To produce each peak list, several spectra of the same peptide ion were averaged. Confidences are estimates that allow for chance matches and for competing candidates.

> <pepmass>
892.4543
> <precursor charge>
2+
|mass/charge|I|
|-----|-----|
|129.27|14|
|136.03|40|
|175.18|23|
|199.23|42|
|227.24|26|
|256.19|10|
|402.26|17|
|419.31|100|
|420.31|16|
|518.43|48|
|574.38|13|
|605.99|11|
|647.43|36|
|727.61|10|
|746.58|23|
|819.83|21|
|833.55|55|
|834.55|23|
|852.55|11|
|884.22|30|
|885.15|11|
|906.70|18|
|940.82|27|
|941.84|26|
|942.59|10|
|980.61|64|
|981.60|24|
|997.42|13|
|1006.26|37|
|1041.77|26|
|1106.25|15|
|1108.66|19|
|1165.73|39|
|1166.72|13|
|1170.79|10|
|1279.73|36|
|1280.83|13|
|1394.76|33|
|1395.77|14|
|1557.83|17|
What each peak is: [(175.18, "y1"), (419.31, "y3"), (518.43, "y4"), (647.43, "y5"), (746.58, "y6"), (833.55, "y7"), (980.61, "y8"), (1108.66, "y9"), (1165.73, "y10"), (1279.73, "y11"), (1394.76, "y12"), (1557.83, "y13"), (227.24, "b2"), (402.26, "y3-NH3"), (574.38, "y10-H2O 2+"), (199.23, "a2"), (136.03, "imm(Y)"), (420.31, "y3 iso1"), (834.55, "y7 iso1"), (981.60, "y8 iso1"), (1166.72, "y10 iso1"), (1280.83, "y11 iso1"), (1395.77, "y12 iso1")]
Proposed sequence: LLYDNGQFSVEVPFR
ID confidence: secure
Other candidates: none found
Share of listed intensity explained: 71% | Cleavages seen: 12 of 14

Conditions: The origin of the sample is Zea mays. Fragmented by HCD. The fragment scans are low resolution (about ±0.5 m/z).